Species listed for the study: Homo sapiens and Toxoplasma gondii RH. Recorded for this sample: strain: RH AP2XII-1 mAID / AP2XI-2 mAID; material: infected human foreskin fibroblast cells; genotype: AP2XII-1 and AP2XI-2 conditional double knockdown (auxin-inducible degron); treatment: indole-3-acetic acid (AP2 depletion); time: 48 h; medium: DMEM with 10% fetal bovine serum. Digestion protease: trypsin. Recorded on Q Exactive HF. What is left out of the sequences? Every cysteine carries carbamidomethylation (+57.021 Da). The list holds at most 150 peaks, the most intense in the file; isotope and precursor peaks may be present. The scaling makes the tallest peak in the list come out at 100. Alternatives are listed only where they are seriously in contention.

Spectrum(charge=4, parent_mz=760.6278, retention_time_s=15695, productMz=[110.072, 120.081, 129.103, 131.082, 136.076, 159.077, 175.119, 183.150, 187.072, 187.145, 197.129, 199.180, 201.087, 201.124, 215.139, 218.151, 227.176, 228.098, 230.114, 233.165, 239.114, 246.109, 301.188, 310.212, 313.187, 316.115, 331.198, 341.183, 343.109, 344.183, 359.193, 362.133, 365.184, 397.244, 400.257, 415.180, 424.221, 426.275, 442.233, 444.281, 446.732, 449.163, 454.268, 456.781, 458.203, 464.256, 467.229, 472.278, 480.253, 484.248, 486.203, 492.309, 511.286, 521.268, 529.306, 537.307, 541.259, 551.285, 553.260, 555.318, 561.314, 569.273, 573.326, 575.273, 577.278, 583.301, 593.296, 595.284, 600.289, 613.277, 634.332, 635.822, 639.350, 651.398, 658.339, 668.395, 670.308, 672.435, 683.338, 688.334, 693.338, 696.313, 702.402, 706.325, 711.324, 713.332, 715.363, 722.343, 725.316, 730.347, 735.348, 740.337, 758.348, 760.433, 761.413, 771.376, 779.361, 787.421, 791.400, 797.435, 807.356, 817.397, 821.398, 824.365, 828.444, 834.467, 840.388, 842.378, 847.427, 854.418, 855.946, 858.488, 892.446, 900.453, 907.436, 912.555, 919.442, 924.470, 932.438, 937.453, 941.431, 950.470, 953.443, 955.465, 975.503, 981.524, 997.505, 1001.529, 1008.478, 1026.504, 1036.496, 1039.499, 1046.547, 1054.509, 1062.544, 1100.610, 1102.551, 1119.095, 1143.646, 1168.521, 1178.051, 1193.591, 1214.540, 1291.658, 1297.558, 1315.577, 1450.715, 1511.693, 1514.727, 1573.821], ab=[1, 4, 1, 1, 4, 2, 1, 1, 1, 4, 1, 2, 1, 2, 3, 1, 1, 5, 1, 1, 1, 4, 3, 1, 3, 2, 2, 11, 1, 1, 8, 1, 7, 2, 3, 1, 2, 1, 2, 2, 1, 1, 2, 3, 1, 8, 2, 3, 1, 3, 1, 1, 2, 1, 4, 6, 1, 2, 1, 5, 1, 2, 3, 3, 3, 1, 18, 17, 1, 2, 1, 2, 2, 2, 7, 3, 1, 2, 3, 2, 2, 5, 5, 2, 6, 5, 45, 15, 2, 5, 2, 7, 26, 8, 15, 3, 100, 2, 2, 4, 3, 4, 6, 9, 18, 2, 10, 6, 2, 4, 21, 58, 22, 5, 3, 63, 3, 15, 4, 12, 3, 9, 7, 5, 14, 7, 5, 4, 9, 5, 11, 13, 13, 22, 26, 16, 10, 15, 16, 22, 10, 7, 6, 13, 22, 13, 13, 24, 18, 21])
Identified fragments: 218.15 -> y2 +AK, 365.18 -> y3 +M(+15.99), 464.26 -> y4 +V, 593.30 -> y5 +E, 722.34 -> y6 +E, 779.36 -> y7 +G, 892.45 -> y8 +I, 446.73 -> y8++, 1514.73 -> y13, 997.51 -> y17++, 159.08 -> b2 +SA, 246.11 -> b3 +S, 359.19 -> b4 +L, 472.28 -> b5 +I, 573.33 -> b6 +T, 950.47 -> b17++, 129.10 -> y1-H2O, 201.12 -> y2-NH3, 301.19 -> y3-CH4SO, 400.26 -> y4-CH4SO, 658.34 -> y6-CH4SO, 715.36 -> y7-CH4SO, 828.44 -> y8-CH4SO, 1450.72 -> y13-CH4SO, 817.40 -> y14-H2O++, 932.44 -> y16-NH3++, 228.10 -> b3-H2O, 341.18 -> b4-H2O, 454.27 -> b5-H2O, 555.32 -> b6-H2O, 668.40 -> b7-H2O, 797.44 -> b8-H2O, 131.08 -> a2, 331.20 -> a4, 444.28 -> a5, 313.19 -> internal ALQ, 316.12 -> internal GEE, 344.18 -> internal TLE, 415.18 -> internal GEEV, 110.07 -> imm H, 120.08 -> imm F, 136.08 -> imm Y
Suggested sequence: SASLITLECALQTHPNYTFIGEEVM(+15.99)AK (confident, 99%)
Monoisotopic mass: 3038.4729 Da | Intensity explained: 33% | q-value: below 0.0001